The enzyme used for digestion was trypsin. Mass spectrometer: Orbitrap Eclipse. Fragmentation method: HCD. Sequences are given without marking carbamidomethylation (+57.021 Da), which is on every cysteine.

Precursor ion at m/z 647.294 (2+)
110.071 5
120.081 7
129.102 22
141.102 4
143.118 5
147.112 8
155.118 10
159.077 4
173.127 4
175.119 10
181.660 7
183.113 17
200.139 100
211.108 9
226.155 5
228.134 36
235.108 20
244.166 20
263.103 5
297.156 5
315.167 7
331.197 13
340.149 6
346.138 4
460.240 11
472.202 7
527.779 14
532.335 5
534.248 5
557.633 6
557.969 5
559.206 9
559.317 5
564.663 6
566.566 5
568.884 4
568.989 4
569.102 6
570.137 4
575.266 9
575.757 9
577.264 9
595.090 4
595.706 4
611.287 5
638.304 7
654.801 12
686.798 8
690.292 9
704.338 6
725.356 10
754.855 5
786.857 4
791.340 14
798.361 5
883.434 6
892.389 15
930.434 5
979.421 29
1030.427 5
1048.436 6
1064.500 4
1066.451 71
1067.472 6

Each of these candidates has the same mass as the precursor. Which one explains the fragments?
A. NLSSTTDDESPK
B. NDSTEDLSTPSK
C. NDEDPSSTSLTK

It is A, NLSSTTDDESPK.

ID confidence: 99%
Ions assigned:
ion	m/z
a2	200.139
y10	1066.451
b2	228.134
y9	979.421
y1-H2O	129.102
y2	244.166
y8	892.389
y7	791.340
y3	331.197
y4	460.240
y5	575.266
b2-NH3	211.108
y6	690.292
y1	147.112
b3	315.167
y10-H2O	1048.436
y2-H2O	226.155
b3-H2O	297.156